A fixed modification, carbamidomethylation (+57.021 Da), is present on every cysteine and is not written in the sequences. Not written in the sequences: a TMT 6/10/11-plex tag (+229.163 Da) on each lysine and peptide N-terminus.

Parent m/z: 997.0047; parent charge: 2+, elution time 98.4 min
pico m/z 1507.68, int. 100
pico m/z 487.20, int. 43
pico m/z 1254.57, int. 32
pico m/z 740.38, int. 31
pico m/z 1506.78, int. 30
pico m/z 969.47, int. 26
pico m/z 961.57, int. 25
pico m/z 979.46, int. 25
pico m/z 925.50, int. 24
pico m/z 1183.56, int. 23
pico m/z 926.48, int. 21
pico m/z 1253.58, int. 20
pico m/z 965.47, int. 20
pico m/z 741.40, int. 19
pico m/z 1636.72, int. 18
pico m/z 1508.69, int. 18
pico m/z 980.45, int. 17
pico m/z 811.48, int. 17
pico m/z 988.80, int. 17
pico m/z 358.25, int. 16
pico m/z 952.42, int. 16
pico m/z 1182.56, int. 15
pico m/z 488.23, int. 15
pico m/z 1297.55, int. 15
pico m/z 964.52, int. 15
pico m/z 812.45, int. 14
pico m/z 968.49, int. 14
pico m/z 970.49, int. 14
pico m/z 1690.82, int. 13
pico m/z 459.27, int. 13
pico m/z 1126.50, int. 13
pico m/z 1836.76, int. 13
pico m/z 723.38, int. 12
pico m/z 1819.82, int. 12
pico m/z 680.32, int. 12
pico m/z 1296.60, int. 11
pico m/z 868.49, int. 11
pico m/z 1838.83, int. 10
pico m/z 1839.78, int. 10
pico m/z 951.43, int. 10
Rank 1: QEPLNGGAPCPPLEER
P(correct): 90%
Close rivals: nothing close
Monoisotopic mass: 1991.9938 Da | Precursor mass error: +0.5 ppm | Matched intensity: 41%
Marked peaks: 358.25 = b1; 459.27 = a2; 487.20 = b2; 488.23 = b2 13C; 680.32 = b4-NH3; 723.38 = y6-NH3; 740.38 = y6; 741.40 = y6 13C; 811.48 = b5; 868.49 = b6; 925.50 = b7; 979.46 = y8-H2O or b8-NH3; 988.80 = precursor-NH3²⁺; 1182.56 = y11; 1253.58 = b10; 1296.60 = y12; 1506.78 = y14

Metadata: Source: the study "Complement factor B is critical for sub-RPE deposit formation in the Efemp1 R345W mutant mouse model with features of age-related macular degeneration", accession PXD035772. The sample material stems from Mus musculus. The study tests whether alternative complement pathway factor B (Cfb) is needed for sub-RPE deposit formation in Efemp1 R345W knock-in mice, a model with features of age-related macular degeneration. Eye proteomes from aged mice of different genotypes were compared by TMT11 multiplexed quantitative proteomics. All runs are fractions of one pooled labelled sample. Protein cleavage by trypsin. Precursors were fragmented using CID; instrument: Orbitrap Fusion Lumos. Low-resolution MS/MS; allow 0.5 m/z on fragment masses.